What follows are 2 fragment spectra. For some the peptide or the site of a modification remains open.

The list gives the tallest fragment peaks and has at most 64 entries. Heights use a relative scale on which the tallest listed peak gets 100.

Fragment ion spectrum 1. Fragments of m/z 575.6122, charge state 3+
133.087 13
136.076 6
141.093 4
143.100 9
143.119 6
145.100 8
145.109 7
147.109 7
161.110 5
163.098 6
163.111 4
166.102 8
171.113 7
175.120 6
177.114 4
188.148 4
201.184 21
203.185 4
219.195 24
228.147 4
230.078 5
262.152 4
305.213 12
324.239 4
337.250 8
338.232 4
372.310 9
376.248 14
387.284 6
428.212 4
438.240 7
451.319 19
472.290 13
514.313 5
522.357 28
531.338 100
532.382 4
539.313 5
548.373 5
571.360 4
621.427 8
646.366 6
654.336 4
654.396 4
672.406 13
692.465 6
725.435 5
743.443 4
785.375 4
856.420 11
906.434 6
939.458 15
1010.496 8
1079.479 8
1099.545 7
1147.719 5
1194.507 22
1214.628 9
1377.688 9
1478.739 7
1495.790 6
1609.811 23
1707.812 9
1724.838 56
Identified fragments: 175.12 [y1]; 262.15 [y2]; 531.34 [y4]; 646.37 [y5]; 1609.81 [y13]; 230.08 [b2]; 1079.48 [b9]; 1194.51 [b10]; 514.31 [y4-NH3]; 1214.63 [y10-NH3]; 1377.69 [y11-NH3]; 1478.74 [y12-NH3]; 1724.84 [p]; 136.08 [immonium Y]
Suggested sequence: DNTYNRVSEDLRSR [likely]

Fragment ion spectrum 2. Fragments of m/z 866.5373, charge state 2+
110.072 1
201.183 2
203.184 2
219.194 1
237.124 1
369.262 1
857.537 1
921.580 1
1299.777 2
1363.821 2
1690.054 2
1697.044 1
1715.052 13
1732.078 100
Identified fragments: 921.58 [y5]; 1363.82 [y9]; 369.26 [b3]; 857.54 [p-H2O++]; 1732.08 [p]
Suggested sequence: VLRSILENLRSK(itraq8) [toss-up]

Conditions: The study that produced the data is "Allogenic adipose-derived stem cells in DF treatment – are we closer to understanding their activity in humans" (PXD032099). The sample is from Homo sapiens. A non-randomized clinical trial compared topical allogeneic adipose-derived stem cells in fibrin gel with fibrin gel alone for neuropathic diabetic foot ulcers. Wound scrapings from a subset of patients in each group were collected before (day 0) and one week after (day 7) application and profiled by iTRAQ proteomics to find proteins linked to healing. enzyme=trypsin. Acquisition was done on Q Exactive. Multiply charged fragments may be listed at their singly charged m/z, since the data were charge-deconvoluted.